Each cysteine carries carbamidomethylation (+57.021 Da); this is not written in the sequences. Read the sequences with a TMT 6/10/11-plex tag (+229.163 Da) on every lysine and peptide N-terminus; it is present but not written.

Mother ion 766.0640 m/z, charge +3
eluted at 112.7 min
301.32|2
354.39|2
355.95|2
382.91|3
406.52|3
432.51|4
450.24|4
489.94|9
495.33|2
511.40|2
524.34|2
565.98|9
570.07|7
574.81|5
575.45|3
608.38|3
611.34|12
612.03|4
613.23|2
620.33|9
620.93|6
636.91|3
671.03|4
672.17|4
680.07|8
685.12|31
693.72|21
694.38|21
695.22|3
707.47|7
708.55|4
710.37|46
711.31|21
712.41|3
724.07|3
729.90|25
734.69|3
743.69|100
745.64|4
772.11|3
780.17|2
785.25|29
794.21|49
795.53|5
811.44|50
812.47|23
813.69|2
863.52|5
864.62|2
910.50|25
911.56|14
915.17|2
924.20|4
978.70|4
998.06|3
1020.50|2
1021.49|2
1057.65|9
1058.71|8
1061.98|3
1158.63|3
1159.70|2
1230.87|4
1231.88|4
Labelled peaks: 450.24: y3, 710.37: y5, 811.44: y6, 910.50: y7, 1057.65: y8, 1158.63: y9, 795.53: y13^2, 495.33: b3, 608.38: b4, 707.47: b5, 354.39: b5^2, 863.52: b7, 978.70: b8, 489.94: b8^2, 620.33: b10^2, 693.72: b11^2, 743.69: b12^2, 794.21: b13^2, 924.20: b15^2, 611.34: b10-H2O^2, 685.12: b11-H2O^2, 708.55: b5 isotope, 711.31: y5 isotope, 812.47: y6 isotope, 864.62: b7 isotope, 911.56: y7 isotope, 1058.71: y8 isotope, 1159.70: y9 isotope
First choice: HGALVGVDCTFVTPYFQR - secure
PTMs: only the fixed ones; Calculated monoisotopic mass: 2295.1673 Da; Precursor mass error: +1.2 ppm; Matched intensity: 71%; Bonds covered: 11 of 17; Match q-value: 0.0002; Organism: Paratrimastix pyriformis; Precursor neutral mass: 2295.170 Da; Order not fixed by the main ion series: H1-A3, G6-V7, P14-Y15, F16-R18

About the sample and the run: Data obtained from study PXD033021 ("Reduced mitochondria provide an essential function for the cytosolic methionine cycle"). Organism(s): Paratrimastix pyriformis. Recorded for this sample: material: cells; tmt channels: differential centrifugation subcellular fractions (LOPIT). The sample was digested using trypsin. Instrument and fragmentation method: Orbitrap Fusion, CID. Fragment m/z values are accurate only to about 0.5.